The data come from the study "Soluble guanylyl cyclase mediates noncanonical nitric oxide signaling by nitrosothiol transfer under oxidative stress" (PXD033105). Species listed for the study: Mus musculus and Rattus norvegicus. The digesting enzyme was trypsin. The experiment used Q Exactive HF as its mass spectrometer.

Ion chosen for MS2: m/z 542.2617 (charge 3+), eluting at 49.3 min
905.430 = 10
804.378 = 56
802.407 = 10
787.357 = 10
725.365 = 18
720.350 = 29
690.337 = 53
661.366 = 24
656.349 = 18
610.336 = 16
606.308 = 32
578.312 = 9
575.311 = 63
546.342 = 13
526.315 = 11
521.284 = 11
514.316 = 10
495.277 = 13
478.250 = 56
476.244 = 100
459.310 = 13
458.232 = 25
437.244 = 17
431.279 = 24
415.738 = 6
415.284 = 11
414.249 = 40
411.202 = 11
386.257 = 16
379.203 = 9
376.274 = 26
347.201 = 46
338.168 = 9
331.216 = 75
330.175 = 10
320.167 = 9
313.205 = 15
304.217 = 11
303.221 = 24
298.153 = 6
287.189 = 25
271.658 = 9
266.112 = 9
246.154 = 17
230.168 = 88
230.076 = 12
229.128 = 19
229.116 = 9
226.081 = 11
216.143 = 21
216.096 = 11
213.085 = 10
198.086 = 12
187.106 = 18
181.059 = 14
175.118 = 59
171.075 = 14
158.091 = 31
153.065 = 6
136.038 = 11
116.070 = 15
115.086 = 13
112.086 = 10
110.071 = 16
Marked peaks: 476.24 y4, 230.17 intact tag, 331.22 b1, 575.31 y5, 175.12 y1, 478.25 b2, 804.38 y7, 690.34 y6, 347.20 y3, 414.25 b2-CH4SO, 606.31 b3, 158.09 y1-NH3, 720.35 b4, 458.23 y4-H2O, 303.22 a1, 229.13 y2-NH3, 656.35 b4-CH4SO, 246.15 y2, 230.08 internal ND, 198.09 internal NT-H2O, 216.10 internal NT, 330.18 y3-NH3, 905.43 y8, 787.36 y7-NH3, 112.09 immonium R-NH3, 229.12 internal VE, 578.31 a3
First choice: (tmt)-TM(ox)QNTNDVETAR (prob. 99%)
PTMs: a TMT 6/10/11-plex tag on the N-terminus and oxidation on M2
Calculated mass: 1623.7725 Da
Explained intensity: 65%
Bond coverage: 11 of 11